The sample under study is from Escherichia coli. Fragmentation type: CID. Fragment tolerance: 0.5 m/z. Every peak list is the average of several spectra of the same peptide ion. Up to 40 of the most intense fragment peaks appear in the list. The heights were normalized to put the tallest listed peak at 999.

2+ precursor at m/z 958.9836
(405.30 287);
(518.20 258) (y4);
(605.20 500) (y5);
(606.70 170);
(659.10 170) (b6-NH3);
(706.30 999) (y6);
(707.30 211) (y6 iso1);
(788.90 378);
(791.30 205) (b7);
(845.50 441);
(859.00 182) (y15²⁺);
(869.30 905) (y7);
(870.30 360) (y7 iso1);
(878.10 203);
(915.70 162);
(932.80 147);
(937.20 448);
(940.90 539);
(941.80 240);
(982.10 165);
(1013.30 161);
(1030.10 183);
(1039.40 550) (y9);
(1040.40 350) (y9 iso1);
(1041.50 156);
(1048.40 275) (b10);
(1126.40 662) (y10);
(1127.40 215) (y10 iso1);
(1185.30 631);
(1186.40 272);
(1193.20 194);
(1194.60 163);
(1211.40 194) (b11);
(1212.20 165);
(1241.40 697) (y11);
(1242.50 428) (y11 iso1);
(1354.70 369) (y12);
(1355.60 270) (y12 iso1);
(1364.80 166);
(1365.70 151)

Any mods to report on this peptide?
The answer is no.

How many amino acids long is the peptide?
Residue count: 17.

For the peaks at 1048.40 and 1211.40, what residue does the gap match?
The interval measures 163.00 and matches tyrosine (Y), residue mass 163.06.

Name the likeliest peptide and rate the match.
SLTNFLDSGLYTSLTER, probability 0.99